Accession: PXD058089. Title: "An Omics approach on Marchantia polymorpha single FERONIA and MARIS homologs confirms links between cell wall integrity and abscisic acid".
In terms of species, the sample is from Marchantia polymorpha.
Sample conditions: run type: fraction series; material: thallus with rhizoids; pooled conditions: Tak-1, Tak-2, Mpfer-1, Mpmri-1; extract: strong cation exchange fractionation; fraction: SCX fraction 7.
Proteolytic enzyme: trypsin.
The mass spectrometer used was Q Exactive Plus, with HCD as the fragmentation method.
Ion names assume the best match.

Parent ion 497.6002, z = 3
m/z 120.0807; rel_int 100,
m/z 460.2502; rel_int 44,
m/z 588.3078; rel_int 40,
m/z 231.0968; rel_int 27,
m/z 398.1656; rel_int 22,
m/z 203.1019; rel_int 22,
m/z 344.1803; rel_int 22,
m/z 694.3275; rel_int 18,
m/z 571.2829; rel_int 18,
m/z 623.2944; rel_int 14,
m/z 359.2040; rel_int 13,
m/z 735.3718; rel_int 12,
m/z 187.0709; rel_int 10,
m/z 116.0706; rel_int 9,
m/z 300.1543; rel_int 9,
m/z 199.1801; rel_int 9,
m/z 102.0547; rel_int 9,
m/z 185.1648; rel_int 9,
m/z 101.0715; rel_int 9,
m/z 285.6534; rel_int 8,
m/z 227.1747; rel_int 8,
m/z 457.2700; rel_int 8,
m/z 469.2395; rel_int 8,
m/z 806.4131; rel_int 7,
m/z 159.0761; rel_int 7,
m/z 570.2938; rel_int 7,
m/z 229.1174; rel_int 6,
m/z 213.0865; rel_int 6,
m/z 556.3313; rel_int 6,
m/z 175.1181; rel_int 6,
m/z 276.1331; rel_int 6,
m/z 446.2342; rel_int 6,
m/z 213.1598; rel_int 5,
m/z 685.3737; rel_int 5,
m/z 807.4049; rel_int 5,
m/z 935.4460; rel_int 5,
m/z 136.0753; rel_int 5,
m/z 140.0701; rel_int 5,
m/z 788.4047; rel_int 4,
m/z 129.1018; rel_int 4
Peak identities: 116.0706 = y1 +P, 359.2040 = y3 +SR, 460.2502 = y4 +T, 588.3078 = y5 +Q, 735.3718 = y6 +F, 806.4131 = y7 +A, 935.4460 = y8 +E, 231.0968 = b2 +TE, 344.1803 = b3 +L, 556.3313 = b5 +LV, 685.3737 = b6 +E, 570.2938 = y5-18, 571.2829 = y5-17, 285.6534 = y5-18^2, 788.4047 = y7-18, 213.0865 = b2-18, 203.1019 = a2, 185.1648 = int. LV-28, 199.1801 = int. LL-28, 213.1598 = int. LV, 227.1747 = int. LL, 229.1174 = int. VE, 276.1331 = int. FQ, 300.1543 = int. VEA, 101.0715 = Q immonium, 102.0547 = E immonium, 120.0807 = F immonium
Peptide: TELLVEAFQTSRP
Est. probability: 99%
Mods: none; Formula: C66H107N17O22; Calculated mass: 1489.7777 Da; Precursor error: +0.7 ppm; Explained intensity: 78%; Cleavages seen: 9 of 12; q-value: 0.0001; Precursor neutral mass: 1489.779 Da; Order not fixed by the main ion series: T1-E2, L4-V5, S11-R12